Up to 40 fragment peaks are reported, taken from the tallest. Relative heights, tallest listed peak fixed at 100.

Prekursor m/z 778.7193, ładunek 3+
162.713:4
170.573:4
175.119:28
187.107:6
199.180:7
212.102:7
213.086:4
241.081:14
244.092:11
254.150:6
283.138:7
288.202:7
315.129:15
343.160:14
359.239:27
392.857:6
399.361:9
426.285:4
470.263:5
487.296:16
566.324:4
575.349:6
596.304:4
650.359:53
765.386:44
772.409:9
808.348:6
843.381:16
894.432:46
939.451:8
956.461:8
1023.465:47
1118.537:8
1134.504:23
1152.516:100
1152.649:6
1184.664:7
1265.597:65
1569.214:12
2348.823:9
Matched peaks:
175.119: y1 +R
288.202: y2 +L
359.239: y3 +A
487.296: y4 +Q
650.359: y5 +Y
765.386: y6 +D
894.432: y7 +E
1023.465: y8 +E
1152.516: y9 +E
1265.597: y10 +I
187.107: b2 +SV
843.381: b8
956.461: b9 +L
1134.504: y9-H2O
283.138: b3-H2O
596.304: b6-H2O
244.092: internal NE
315.129: internal NEA
343.160: internal VNE
Putative peptide: SVNEALNDLLIEEEDYQALR (high)
Molecular formula: C100H160N26O38; Precursor error: -1.1 ppm; Bonds covered: 13 of 19; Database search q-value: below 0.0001; Protein match: Clathrin heavy chain (A0A3Q0KQD5); Residues: 1465-1484

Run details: The sample comes from Schistosoma mansoni. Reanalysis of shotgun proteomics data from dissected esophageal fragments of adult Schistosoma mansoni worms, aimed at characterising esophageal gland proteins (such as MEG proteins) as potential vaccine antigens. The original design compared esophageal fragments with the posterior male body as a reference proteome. Protein cleavage by trypsin. The mass spectrometer was Q Exactive HF.